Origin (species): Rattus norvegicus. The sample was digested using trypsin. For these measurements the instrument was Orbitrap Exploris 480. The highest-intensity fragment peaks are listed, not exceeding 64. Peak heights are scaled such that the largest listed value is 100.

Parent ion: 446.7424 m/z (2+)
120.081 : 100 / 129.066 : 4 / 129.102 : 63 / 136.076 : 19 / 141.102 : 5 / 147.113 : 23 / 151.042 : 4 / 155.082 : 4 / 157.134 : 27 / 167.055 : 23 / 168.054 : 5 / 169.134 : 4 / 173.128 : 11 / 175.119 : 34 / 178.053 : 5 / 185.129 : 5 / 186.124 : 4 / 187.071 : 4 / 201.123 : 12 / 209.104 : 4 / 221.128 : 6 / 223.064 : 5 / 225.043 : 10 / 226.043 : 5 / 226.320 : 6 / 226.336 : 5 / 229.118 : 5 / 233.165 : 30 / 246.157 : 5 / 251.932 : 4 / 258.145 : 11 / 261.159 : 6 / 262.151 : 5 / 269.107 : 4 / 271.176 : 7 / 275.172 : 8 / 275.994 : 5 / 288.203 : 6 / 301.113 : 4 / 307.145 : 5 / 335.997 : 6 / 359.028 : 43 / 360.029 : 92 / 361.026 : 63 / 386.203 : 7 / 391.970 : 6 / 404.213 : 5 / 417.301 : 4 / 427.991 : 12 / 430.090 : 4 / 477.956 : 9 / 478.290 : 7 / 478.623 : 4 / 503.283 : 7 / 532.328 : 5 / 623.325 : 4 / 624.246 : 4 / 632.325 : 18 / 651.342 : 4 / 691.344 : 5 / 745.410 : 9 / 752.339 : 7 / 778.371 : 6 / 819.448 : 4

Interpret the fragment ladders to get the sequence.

With a charge of 2+, the precursor at m/z 446.7424 amounts to 891.470 Da as a neutral molecule.

y series, read from the C-terminus, starting from water plus a proton (19.018):
y1 147.113: +128.095 = K
y2 275.172: +128.059 = Q
y3 404.213: +129.041 = E
y4 503.283: +99.070 = V
y5 632.325: +129.042 = E
y6 745.410: +113.085 = L/I
Last y ion to MH+: 147.07 = F

Sequence matched: FLEVEQK (theoretical mass 891.470 Da). The masses do not tell L from I, so that choice is not read from the ladders.

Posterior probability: 99%
Annotated peaks: 120.081 [F immonium] | 129.102 [y1-H2O] | 147.113 [y1] | 233.165 [a2] | 258.145 [y2-NH3] | 261.159 [b2] | 275.172 [y2] | 386.203 [y3-H2O] | 404.213 [y3] | 503.283 [y4] | 632.325 [y5] | 745.410 [y6]